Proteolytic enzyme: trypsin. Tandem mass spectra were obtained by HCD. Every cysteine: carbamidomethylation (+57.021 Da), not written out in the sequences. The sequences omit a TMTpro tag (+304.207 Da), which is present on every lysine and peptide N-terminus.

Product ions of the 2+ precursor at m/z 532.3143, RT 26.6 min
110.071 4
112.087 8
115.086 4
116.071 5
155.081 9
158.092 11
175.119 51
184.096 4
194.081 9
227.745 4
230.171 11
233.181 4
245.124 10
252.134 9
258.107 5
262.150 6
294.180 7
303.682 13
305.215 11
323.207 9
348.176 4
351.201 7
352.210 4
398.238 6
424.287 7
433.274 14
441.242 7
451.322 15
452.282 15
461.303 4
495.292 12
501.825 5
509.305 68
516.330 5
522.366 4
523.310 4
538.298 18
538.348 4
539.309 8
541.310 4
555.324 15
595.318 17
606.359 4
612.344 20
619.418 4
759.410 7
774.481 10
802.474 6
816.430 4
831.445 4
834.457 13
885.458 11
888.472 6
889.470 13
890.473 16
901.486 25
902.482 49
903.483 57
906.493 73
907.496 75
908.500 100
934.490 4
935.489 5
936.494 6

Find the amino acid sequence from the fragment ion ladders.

Converting the precursor at m/z 532.3143 (2+) to neutral mass gives 1062.614 Da.

Beginning at water plus a proton (19.018), read the y ions from the C-terminus:
y1 175.119: +156.101 = R
y2 262.150: +87.031 = S
y 555.324: +293.174 = a gap that could be H + R
y 612.344: +57.020 = G
End of the y ladder to MH+: 451.28 = F with the terminal +304.21

b ladder as read from the N-terminus, with a proton (1.007) as the base:
b1 452.282: +451.275 = F with the terminal +304.21
b2 509.305: +57.023 = G
b3 606.359: +97.054 = P
b5 802.474: +196.115 = a gap that could be P + V
From the final b ion to the whole peptide (MH+ minus water): 243.14 = a gap that could be R + S

These steps get as far as FGP<gap 196.115>SR, leaving the gaps open.

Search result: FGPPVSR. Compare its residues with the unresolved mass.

- PV: calculated 196.121, observed 196.115
Peptide mass: 1062.615 Da (calculated).

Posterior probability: 0.98
Peaks accounted for:
175.12 y1
262.15 y2
555.32 y5
612.34 y6
452.28 b1
509.31 b2
606.36 b3
802.47 b5
158.09 y1-NH3
245.12 y2-NH3
441.24 y4-NH3
538.30 y5-NH3
595.32 y6-NH3
424.29 a1
774.48 a5
523.31 p-H2O++
252.13 internal GPP
294.18 internal PPV
351.20 internal GPPV
112.09 Imm-R-NH3
305.22 cleaved tag